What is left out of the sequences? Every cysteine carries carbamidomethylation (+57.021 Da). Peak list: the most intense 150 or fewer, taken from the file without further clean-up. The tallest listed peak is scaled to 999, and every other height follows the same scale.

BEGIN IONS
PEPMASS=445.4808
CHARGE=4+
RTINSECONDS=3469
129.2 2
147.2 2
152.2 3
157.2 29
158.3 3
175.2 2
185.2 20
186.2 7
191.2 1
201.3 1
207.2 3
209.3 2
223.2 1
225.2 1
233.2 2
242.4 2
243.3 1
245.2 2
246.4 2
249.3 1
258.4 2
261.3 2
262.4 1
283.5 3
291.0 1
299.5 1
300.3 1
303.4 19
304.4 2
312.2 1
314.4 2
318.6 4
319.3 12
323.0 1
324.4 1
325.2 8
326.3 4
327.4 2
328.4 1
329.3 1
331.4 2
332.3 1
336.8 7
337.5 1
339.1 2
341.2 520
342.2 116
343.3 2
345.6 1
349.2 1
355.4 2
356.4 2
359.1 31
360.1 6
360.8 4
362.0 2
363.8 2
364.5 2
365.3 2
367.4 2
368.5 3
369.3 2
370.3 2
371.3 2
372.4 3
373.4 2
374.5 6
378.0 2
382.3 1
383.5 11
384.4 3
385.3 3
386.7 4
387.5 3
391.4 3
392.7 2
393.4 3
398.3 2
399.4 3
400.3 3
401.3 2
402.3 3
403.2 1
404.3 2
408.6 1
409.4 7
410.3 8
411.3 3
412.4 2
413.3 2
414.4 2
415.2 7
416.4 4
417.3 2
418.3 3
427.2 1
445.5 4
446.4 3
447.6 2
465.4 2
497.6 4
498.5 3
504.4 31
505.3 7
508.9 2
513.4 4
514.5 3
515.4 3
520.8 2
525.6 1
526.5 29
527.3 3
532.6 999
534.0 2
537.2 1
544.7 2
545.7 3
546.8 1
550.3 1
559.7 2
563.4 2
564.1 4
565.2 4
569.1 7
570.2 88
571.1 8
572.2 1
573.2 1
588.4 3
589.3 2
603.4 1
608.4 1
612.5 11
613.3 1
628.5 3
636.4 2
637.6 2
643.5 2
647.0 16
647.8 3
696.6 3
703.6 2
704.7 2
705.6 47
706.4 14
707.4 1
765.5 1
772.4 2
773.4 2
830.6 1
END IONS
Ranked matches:
1) ALGKWSELEEAFDKR	firm
Modified residues: none; Formula: C80H123N21O25; Error: -3.3 ppm; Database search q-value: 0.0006; Order not shown by the fragments: G3-K4, W5-E7, L8-R15
Ion assignments: 532.6 -> y13+++, 570.2 -> y14+++, 705.6 -> y11++, 504.4 -> y8++, 185.2 -> b2

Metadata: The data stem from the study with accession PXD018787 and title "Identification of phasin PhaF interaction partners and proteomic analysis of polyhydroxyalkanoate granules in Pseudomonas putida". The origin of the sample is Pseudomonas putida KT2440. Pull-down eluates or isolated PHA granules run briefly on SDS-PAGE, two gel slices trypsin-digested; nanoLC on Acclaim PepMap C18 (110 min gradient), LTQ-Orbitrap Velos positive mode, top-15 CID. Conditions of this sample: strain: KT2440; material: soluble cell lysate, Ni-Sepharose eluate; treatment: His6-PhaF bait pull-down; medium: M63 nitrogen-limited minimal medium with 15 mM sodium octanoate; time: 24 hours; extract: Ni-Sepharose affinity elution. The proteins underwent trypsin digestion. Mass spectrometer: LTQ Orbitrap Velos. Fragmentation method: CID. Fragment m/z values are accurate only to about 0.5.